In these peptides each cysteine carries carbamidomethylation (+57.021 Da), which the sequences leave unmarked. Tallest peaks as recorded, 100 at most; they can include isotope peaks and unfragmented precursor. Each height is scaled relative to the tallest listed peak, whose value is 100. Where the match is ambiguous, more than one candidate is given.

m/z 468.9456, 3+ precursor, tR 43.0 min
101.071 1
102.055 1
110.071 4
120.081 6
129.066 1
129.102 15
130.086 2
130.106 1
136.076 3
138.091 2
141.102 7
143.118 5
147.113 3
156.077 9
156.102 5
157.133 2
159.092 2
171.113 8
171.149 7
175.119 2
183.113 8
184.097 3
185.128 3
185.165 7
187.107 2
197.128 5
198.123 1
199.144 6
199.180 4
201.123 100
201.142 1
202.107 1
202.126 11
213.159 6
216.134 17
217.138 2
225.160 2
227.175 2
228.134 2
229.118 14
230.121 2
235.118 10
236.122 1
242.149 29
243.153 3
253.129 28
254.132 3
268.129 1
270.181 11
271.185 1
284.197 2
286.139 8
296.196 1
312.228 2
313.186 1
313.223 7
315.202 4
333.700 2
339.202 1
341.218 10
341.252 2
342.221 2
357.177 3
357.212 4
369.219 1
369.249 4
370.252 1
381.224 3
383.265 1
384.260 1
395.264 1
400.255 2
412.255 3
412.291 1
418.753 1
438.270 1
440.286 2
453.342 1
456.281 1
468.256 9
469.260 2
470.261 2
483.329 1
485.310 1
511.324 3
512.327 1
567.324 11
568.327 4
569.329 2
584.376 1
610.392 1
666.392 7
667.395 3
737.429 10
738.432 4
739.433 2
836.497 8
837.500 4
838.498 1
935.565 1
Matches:
* DLGALVVAVVSKPH - high
Modifications: none; Formula: C64H109N17O18; Monoisotopic mass: 1403.8136 Da; Cleavages seen: 11 of 13; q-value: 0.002; Taxon: Coprothermobacter proteolyticus; Observed mass: 1403.815 Da; Termini: one end was not made by the enzyme; Residues the ladder does not order: D1-L2, V10-S11
Peak assignments:
mz,ion
101.071,int GA-CO
110.071,immonium H
129.066,int GA
143.118,int LG-CO
156.077,y1+
157.133,int AL-CO
171.113,int LG
171.149,int VV-CO
185.128,int AL
185.165,int LV-CO
187.107,int VS
198.123,int SK-H2O
199.144,int VV
201.123,a2+
202.126,a2+ iso1
213.159,int LV
216.134,int SK
217.138,int SK iso1
229.118,b2+
230.121,b2+ iso1
235.118,y2-H2O+
236.122,y2-H2O+ iso1
242.149,int LGA
243.153,int LGA iso1
253.129,y2+
254.132,y2+ iso1
268.129,b3-H2O+
270.181,int VVA
271.185,int VVA iso1
284.197,int ALV
286.139,b3+
312.228,int LVV
313.186,int SKP
315.202,int VSK
333.700,y6++
341.218,int GALV
342.221,int GALV iso1
357.177,b4+
357.212,int AVVS
369.219,y7++
369.249,int VVAV
370.252,int VVAV iso1
381.224,y3+
383.265,int ALVV
412.255,int VSKP
418.753,y8++
567.324,y5+
568.327,y5+ iso1
569.329,y5+ iso2
666.392,y6+
667.395,y6+ iso1
737.429,y7+
738.432,y7+ iso1
739.433,y7+ iso2
836.497,y8+
837.500,y8+ iso1
838.498,y8+ iso2
935.565,y9+

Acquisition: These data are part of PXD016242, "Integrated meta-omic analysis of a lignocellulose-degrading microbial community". The sample: organism: SEM1b microbial consortium (Ruminiclostridium thermocellum, Coprothermobacter proteolyticus, Methanothermobacter thermautotrophicus and others); material: cells from culture; medium: spruce cellulose medium; time: 13 h. Digestion protease: trypsin. Spectra were acquired by HCD fragmentation; the instrument was Q Exactive.